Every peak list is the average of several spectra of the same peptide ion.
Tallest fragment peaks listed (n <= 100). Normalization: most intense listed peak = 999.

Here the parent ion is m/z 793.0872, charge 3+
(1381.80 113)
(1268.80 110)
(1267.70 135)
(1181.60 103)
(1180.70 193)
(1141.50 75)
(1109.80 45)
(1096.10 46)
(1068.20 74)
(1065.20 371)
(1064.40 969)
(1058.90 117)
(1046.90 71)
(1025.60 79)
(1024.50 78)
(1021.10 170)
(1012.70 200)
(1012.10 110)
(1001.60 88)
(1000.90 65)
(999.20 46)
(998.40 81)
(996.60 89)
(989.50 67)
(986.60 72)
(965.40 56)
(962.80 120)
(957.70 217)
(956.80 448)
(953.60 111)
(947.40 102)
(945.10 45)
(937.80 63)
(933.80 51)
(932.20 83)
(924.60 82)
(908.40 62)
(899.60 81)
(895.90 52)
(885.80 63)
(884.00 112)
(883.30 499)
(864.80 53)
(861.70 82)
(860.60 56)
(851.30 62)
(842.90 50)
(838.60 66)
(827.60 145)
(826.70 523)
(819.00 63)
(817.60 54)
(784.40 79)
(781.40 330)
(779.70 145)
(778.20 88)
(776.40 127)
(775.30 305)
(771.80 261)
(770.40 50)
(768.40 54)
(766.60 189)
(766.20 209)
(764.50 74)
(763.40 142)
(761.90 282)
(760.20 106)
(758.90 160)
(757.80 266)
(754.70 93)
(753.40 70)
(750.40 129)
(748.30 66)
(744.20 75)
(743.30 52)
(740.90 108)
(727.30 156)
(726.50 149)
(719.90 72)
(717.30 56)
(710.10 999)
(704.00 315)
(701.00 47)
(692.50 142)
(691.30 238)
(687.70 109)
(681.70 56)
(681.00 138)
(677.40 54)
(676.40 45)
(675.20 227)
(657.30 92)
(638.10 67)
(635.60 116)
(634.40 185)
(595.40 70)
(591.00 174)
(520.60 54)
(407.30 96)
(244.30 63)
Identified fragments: {"244.30": "y2", "407.30": "y3", "657.30": "y5", "770.40": "y6", "996.60": "y8", "1180.70": "y10", "591.00": "y10^2+", "1267.70": "y11", "634.40": "y11^2+", "761.90": "y14^2+", "826.70": "y15^2+", "956.80": "y17^2+", "681.00": "y18^3+", "1064.40": "y19^2+", "710.10": "y19^3+", "1381.80": "b13", "908.40": "b8-H2O", "691.30": "b13^2+ or y12^2+", "726.50": "y13^2+ or b6", "883.30": "y16^2+ or y7", "1181.60": "y10 iso1", "1268.80": "y11 iso1"}
Top hit: SYSQM[Oxidation]IEAAISPSILLHLYPK
How sure: firm, 99%
Modified residues: oxidation on M5; Theoretical neutral mass: 2376.2399 Da; Matched intensity: 40%; Protein match: Exosome complex component mtr3 (mtr3, Q9P7R3); Position in protein: 107-127

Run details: The sample is from Schizosaccharomyces pombe. The data were collected using CID fragmentation. MS2 resolution: low (0.5 m/z tolerance).